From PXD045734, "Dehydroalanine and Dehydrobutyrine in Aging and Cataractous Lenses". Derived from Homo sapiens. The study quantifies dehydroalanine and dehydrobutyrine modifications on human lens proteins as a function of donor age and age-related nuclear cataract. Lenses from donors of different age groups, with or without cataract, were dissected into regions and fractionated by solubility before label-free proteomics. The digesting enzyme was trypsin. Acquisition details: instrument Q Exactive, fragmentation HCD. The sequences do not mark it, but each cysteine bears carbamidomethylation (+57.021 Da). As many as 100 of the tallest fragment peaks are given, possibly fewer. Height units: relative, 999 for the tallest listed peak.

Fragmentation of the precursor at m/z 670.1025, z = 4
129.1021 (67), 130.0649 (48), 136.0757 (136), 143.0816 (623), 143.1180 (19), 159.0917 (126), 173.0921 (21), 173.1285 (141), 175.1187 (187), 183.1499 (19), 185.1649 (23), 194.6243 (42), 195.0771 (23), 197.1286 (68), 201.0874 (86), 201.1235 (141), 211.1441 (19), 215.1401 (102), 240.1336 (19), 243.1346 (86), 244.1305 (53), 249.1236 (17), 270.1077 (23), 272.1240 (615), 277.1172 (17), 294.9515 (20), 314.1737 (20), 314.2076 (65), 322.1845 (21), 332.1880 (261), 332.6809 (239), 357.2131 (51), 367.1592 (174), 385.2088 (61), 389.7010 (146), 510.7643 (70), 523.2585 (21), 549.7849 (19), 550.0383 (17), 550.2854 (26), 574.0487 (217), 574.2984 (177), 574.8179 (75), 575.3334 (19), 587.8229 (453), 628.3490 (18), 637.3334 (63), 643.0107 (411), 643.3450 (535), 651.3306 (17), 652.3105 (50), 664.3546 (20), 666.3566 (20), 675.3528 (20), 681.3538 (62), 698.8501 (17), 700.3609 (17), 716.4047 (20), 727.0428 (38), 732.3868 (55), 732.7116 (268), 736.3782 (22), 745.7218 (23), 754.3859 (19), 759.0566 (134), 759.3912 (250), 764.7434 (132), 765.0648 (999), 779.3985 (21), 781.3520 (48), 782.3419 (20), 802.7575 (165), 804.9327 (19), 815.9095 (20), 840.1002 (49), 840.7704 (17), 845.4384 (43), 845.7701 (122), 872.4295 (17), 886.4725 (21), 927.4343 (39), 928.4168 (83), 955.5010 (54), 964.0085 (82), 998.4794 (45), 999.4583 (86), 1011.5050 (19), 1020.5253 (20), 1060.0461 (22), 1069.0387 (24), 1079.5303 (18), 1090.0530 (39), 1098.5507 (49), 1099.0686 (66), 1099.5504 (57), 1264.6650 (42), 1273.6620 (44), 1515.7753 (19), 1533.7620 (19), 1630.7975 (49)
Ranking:
* AAELPPGN[Deamidated]YRLVVFELENFQ[Deamidated]GRR	tentative
* AAELPPGN[Deamidated]YRLVVFELEN[Deamidated]FQGRR	speculative
Too few site-determining ions to place the modification firmly.
Protein match: Beta-crystallin B1 (CRYBB1, P53674) | Location: 51-73 | Observed mass: 2676.381 Da
Assignments under the best match: 175.1187: y1+ | 194.6243: y3++ | 664.3546: y5+ | 332.6809: y5++ | 389.7010: y6++ | 1020.5253: y8+ | 510.7643: y8++ | 964.0085: y15++ | 643.0107: y15+++ | 681.3538: y16+++ | 700.3609: y17+++ | 732.7116: y18+++ | 765.0648: y19+++ | 802.7575: y20+++ | 845.7701: y21+++ | 143.0816: b2+ | 272.1240: b3+ | 385.2088: b4+ | 955.5010: y15-NH3++ | 1090.0530: y18-NH3++ | 1264.6650: b12-H2O+ | 244.1305: a3+ | 357.2131: a4+ | 173.0921: int(AE-CO) | 183.1499: int(LP-CO) | 201.0874: int(AE) | 211.1441: int(LP) | 215.1401: int(EL-CO) | 243.1346: int(EL) | 249.1236: int(FE-CO) | 270.1077: int(PGN[Deamidated]) | 277.1172: int(FE) | 314.1737: int(AEL) | 367.1592: int(PPGN[Deamidated]) | 136.0757: imm(Y) | 643.3450: y15+++ isotope